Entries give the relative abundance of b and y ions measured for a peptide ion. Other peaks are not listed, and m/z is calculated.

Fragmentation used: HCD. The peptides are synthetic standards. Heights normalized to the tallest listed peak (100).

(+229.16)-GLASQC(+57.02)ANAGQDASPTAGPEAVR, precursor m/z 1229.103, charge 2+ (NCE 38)
[175.119, 38%][y1] [274.187, 7%][y2] [287.192, 38%][b1] [345.224, 35%][y3] [400.276, 67%][b2] [471.313, 65%][b3]
[474.267, 2%][y4] [558.345, 40%][b4] [571.320, 17%][y5] [628.341, 36%][y6] [686.403, 43%][b5] [699.378, 20%][y7]
[800.426, 3%][y8] [846.434, 33%][b6] [897.479, 55%][y9] [917.471, 22%][b7] [984.511, 22%][y10] [1031.514, 40%][b8]
[1055.548, 100%][y11] [1102.551, 22%][b9] [1159.573, 8%][b10] [1170.575, 13%][y12] [1287.631, 5%][b11] [1298.634, 4%][y13]
[1355.655, 23%][y14] [1402.658, 26%][b12] [1426.692, 12%][y15] [1473.695, 6%][b13] [1540.735, 8%][y16] [1560.727, 10%][b14]
[1611.772, 7%][y17] [1771.803, 3%][y18] [1986.893, 2%][y20]

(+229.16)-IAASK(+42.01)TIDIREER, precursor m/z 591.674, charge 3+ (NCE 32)
[175.119, 18%][y1] [304.162, 28%][y2] [343.254, 7%][b1] [351.698, 100%][y5²⁺] [409.212, 3%][y6²⁺] [414.291, 3%][b2]
[422.260, 2%][b6²⁺] [433.204, 3%][y3] [485.328, 6%][b3] [516.278, 2%][y8²⁺] [572.361, 5%][b4] [592.858, 16%][b9²⁺]
[670.909, 4%][b10²⁺] [680.365, 3%][y11²⁺] [702.389, 3%][y5] [715.884, 11%][y12²⁺] [735.430, 17%][b11²⁺] [742.466, 7%][b5]
[799.951, 12%][b12²⁺] [843.514, 6%][b6] [1071.625, 20%][b8]

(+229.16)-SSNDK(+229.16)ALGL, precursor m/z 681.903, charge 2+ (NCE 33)
[189.123, 1%][y2] [317.202, 16%][b1] [404.234, 6%][b2] [495.785, 27%][b5²⁺] [518.277, 6%][b3] [531.303, 61%][b6²⁺]
[587.845, 100%][b7²⁺] [616.356, 45%][b8²⁺] [633.304, 66%][b4] [730.502, 45%][y5] [845.529, 3%][y6] [959.572, 3%][y7]
[990.562, 1%][b5] [1046.604, 7%][y8]

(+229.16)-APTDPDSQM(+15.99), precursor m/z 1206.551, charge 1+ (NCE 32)
[301.207, 18%][b1] [398.260, 1%][b2] [499.308, 3%][b3] [593.224, 6%][y5] [614.335, 100%][b4] [826.414, 19%][b6]
[906.351, 8%][y8] [913.446, 6%][b7] [1041.505, 7%][b8]

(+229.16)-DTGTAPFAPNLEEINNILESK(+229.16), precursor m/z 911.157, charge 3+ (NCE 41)
[345.197, 8%][b1] [376.276, 19%][y1] [446.245, 3%][b2] [463.308, 52%][y2] [592.350, 40%][y3] [604.314, 34%][b4]
[675.351, 100%][b5] [705.434, 63%][y4] [772.404, 4%][b6] [818.518, 11%][y5] [919.472, 53%][b7] [932.561, 12%][y6]
[990.509, 73%][b8] [1046.604, 13%][y7] [1159.688, 5%][y8] [1201.605, 8%][b10]

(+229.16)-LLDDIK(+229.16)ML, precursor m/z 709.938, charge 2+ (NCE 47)
[343.254, 58%][b1] [456.338, 16%][b2] [571.365, 33%][b3] [578.871, 4%][b6²⁺] [620.400, 23%][y3] [686.392, 100%][b4]
[733.484, 13%][y4] [799.476, 8%][b5] [848.511, 3%][y5] [963.538, 3%][y6] [1076.622, 4%][y7]

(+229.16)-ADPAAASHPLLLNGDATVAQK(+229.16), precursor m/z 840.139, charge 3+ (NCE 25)
[376.276, 17%][y1] [416.234, 33%][b2] [475.748, 33%][b8²⁺] [566.812, 17%][y9²⁺] [575.371, 33%][y3] [580.817, 50%][b10²⁺]
[637.359, 100%][b11²⁺] [674.440, 17%][y4] [693.901, 67%][b12²⁺] [750.922, 33%][b13²⁺] [775.488, 17%][y5] [784.964, 67%][y13²⁺]
[813.430, 17%][b7] [836.946, 33%][b15²⁺] [846.525, 17%][y6] [872.465, 33%][b16²⁺] [922.989, 17%][b17²⁺] [950.489, 50%][b8]
[972.523, 17%][b18²⁺] [1018.573, 33%][y8] [1052.092, 33%][y19²⁺] [1132.616, 50%][y9] [1245.700, 33%][y10] [1358.784, 17%][y11]

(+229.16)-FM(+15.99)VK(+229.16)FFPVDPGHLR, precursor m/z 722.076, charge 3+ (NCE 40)
[175.119, 13%][y1] [288.203, 2%][y2] [377.239, 8%][b1] [425.262, 1%][y3] [490.804, 1%][b4²⁺] [524.274, 1%][b2]
[564.338, 2%][b5²⁺] [579.336, 100%][y5] [637.872, 2%][b6²⁺] [793.446, 2%][b9²⁺] [890.484, 4%][y8] [1037.553, 1%][y9]
[1184.621, 1%][y10]

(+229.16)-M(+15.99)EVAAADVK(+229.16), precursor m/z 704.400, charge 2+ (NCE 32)
[376.276, 33%][y1] [377.206, 11%][b1] [475.344, 100%][y2] [506.248, 11%][b2] [590.371, 11%][y3] [605.317, 11%][b3]
[661.408, 22%][y4] [732.445, 22%][y5] [803.482, 33%][y6] [902.551, 22%][y7] [933.455, 33%][b7] [1031.593, 22%][y8]

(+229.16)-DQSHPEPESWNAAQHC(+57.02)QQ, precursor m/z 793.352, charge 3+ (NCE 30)
[147.076, 4%][y1] [275.135, 4%][y2] [345.197, 8%][b1] [349.177, 32%][b4²⁺] [397.703, 6%][b5²⁺] [435.166, 10%][y3]
[462.225, 100%][b6²⁺] [473.256, 6%][b2] [510.751, 4%][b7²⁺] [560.288, 22%][b3] [572.225, 21%][y4] [575.272, 15%][b8²⁺]
[615.259, 1%][y10²⁺] [618.788, 10%][b9²⁺] [697.347, 75%][b4] [700.283, 5%][y5] [711.828, 4%][b10²⁺] [728.307, 21%][y12²⁺]
[768.849, 15%][b11²⁺] [771.320, 9%][y6] [804.368, 13%][b12²⁺] [839.887, 10%][b13²⁺] [841.355, 10%][y14²⁺] [842.357, 9%][y7]
[903.916, 11%][b14²⁺] [923.442, 21%][b6] [956.400, 8%][y8] [972.445, 4%][b15²⁺] [1052.461, 1%][b16²⁺] [1142.480, 3%][y9]
[1149.537, 1%][b8] [1229.512, 6%][y10] [1358.554, 1%][y11] [1455.607, 17%][y12] [1681.702, 1%][y14]

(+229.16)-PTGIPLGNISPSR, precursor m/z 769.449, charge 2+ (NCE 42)
[175.119, 39%][y1] [262.151, 2%][y2] [327.223, 2%][b1] [337.185, 7%][y6²⁺] [359.204, 27%][y3] [428.271, 27%][b2]
[446.236, 17%][y4] [485.292, 100%][b3] [559.320, 8%][y5] [598.376, 84%][b4] [673.363, 3%][y6] [695.429, 3%][b5]
[730.384, 7%][y7] [808.513, 6%][b6] [843.468, 4%][y8] [865.534, 8%][b7] [940.521, 45%][y9] [979.577, 17%][b8]
[1053.605, 3%][y10] [1092.661, 2%][b9] [1110.627, 9%][y11] [1179.693, 2%][b10] [1211.674, 5%][y12]

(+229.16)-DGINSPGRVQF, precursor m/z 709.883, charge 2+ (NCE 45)
[166.086, 18%][y1] [345.197, 100%][b1] [402.219, 94%][b2] [513.780, 30%][b8²⁺] [515.303, 70%][b3] [549.314, 13%][y4]
[606.336, 3%][y5] [627.344, 5%][b10²⁺] [629.346, 100%][b4] [703.389, 30%][y6] [716.378, 64%][b5] [790.421, 12%][y7]
[813.430, 2%][b6] [870.452, 17%][b7] [904.464, 12%][y8] [1017.548, 3%][y9] [1074.569, 41%][y10]

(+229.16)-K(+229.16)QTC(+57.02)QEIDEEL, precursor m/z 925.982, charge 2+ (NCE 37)
[132.102, 3%][y1] [261.145, 1%][y2] [552.815, 37%][b5²⁺] [587.428, 11%][b1] [617.337, 100%][b6²⁺] [673.879, 18%][b7²⁺]
[715.487, 6%][b2] [731.392, 90%][b8²⁺] [795.914, 21%][b9²⁺] [816.534, 4%][b3] [860.435, 7%][b10²⁺] [976.565, 3%][b4]
[1104.624, 4%][b5] [1233.666, 9%][b6] [1461.777, 2%][b8]

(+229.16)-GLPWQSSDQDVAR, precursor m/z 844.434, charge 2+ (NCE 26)
[175.119, 17%][y1] [246.156, 4%][y2] [287.192, 18%][b1] [345.224, 46%][y3] [400.276, 100%][b2] [460.251, 3%][y4]
[497.328, 2%][b3] [588.310, 57%][y5] [644.799, 8%][y11²⁺] [683.408, 11%][b4] [701.341, 4%][y12²⁺] [703.337, 3%][y6]
[790.369, 5%][y7] [811.466, 17%][b5] [877.401, 14%][y8] [898.498, 6%][b6] [985.530, 3%][b7] [1005.460, 7%][y9]
[1100.557, 39%][b8] [1191.539, 6%][y10] [1228.616, 3%][b9] [1288.592, 85%][y11] [1343.643, 30%][b10] [1442.711, 5%][b11]
[1513.748, 7%][b12]